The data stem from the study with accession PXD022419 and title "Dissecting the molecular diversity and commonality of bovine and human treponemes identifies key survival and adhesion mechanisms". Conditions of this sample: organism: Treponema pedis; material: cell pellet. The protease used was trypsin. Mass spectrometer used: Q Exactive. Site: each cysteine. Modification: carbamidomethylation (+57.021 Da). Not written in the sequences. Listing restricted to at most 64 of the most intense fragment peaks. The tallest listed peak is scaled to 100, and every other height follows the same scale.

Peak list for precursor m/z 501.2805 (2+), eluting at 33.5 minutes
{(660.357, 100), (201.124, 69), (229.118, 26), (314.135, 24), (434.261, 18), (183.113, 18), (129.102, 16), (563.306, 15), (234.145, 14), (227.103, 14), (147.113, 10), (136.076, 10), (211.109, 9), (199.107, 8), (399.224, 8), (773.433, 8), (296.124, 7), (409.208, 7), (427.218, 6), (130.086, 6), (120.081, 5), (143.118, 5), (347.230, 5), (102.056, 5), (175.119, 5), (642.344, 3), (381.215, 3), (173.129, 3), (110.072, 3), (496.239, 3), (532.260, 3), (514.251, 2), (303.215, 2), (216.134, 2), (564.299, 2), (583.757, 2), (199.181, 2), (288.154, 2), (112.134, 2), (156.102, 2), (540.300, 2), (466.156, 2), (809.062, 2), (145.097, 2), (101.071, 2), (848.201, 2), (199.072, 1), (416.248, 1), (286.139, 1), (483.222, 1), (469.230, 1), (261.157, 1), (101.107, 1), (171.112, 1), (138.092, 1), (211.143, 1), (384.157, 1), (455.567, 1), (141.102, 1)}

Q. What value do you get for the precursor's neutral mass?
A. Result 1000.546 Da; calc: (m/z − 1.00728) × 2.

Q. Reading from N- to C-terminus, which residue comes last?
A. Lysine, written K.

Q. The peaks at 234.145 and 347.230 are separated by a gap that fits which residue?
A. The difference is 113.085, which corresponds to leucine or isoleucine (L/I), residue mass 113.084.

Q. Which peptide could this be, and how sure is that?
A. EVIPESLSK 0.99

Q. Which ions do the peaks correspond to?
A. 101.107 is imm K, 102.056 is a1, 129.102 is y1-H2O, 130.086 is y1-NH3, 147.113 is y1, 199.107 is internal PE-CO, 201.124 is a2, 211.109 is b2-H2O, 211.143 is internal IP, 216.134 is y2-H2O, 227.103 is internal PE, 229.118 is b2, 234.145 is y2, 288.154 is internal SLS, 296.124 is internal PES-H2O, 314.135 is internal PES, 347.230 is y3, 416.248 is y4-H2O, 427.218 is internal IPES, 434.261 is y4, 514.251 is internal PESLS, 563.306 is y5, 642.344 is y6-H2O, 660.357 is y6

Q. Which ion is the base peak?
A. The peak at m/z 660.357 is the ion y6, which here means the last 6 residues (PESLSK), charge 1+.

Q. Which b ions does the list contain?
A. b2.